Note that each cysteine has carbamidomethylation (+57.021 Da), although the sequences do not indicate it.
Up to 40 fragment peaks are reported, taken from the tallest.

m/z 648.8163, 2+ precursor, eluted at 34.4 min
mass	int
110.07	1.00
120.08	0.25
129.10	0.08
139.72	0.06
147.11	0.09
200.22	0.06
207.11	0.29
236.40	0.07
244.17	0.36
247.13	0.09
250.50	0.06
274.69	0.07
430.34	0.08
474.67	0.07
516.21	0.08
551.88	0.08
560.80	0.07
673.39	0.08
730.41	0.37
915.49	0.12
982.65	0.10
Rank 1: SFM[+15.9949]NAGTLSGAPK, 90%
Modified residues: oxidation on M3
Calculated mass: 1295.6180 Da
Precursor mass error: +0.0 ppm
Matched intensity: 46%
Bond coverage: 5 of 12
Protein match: Anthranilate synthase component 1 (trpE, O25869)
Measured neutral mass: 1295.618 Da
Order not shown by the fragments: S1-M3, N4-A5, T7-A11
Ions assigned: 147.11 y1 +K, 244.17 y2 +P, 673.39 y7, 730.41 y8 +G, 915.49 y10 +NA, 129.10 y1-H2O, 207.11 a2, 120.08 imm(F)

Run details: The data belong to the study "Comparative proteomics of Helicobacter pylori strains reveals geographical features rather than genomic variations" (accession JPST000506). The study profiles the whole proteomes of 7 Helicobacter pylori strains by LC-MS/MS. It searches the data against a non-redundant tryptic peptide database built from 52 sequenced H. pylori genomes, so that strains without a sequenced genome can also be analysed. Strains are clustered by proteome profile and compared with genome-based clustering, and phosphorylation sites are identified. Enzymatic digestion was performed using trypsin.